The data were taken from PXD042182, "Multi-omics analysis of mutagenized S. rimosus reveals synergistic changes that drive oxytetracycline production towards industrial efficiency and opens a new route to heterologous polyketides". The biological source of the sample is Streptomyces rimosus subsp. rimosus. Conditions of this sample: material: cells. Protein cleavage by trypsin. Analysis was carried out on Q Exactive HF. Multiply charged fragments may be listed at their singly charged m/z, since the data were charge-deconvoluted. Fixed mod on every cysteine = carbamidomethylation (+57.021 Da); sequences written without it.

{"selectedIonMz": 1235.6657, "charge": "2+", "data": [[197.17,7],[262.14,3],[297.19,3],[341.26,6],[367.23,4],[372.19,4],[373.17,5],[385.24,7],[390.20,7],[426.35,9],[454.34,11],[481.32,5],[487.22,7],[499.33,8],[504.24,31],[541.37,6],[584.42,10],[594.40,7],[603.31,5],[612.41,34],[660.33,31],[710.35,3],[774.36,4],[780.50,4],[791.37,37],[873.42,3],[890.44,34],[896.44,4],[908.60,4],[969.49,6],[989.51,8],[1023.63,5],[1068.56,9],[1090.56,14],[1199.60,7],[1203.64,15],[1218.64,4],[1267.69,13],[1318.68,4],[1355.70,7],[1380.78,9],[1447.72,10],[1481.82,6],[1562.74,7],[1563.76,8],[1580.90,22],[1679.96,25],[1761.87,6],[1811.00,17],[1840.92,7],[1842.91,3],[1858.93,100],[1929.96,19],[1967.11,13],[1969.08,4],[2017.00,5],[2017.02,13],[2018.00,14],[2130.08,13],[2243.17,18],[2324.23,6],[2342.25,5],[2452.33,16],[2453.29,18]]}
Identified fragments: 1858.93 is y17, 791.37 is y7, 890.44 is y8, 612.41 is b6, 504.24 is y4, 660.33 is y6, 1679.96 is b16, 1580.90 is b15, 1929.96 is y18, 2243.17 is y21, 1811.00 is b17, 1203.64 is y11, 1090.56 is y10, 1967.11 is b19, 2130.08 is y20, 1267.69 is b12, 454.34 is b4, 1447.72 is y13, 584.42 is a6, 426.35 is a4, 1380.78 is b13, 989.51 is y9, 1562.74 is y14, 390.20 is y3, 487.22 is y4-NH3, 594.40 is b6-H2O, 1840.92 is y17-H2O, 385.24 is LISA internal, 2324.23 is b22, 1481.82 is b14, 341.26 is b3, 541.37 is b5, 1761.87 is y16, 2017.00 is y19, 373.17 is y3-NH3, 2342.25 is y22, 1023.63 is b10, 603.31 is y5, 1318.68 is y12, 780.50 is b8, 372.19 is y3-H2O, 908.60 is b9, 297.19 is PAK internal, 262.14 is y2, 873.42 is y8-NH3
Proposed sequence: KVLISAPAKDEDITVVMGVNQDK (near certain)
Modified residues: none
Explained intensity: 81%
Bonds covered: 22 of 22
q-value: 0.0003
From protein: Glyceraldehyde-3-phosphate dehydrogenase 2 (gap2, A0ABY3Z951)
Organism: Streptomyces rimosus
Order not fixed by the main ion series: none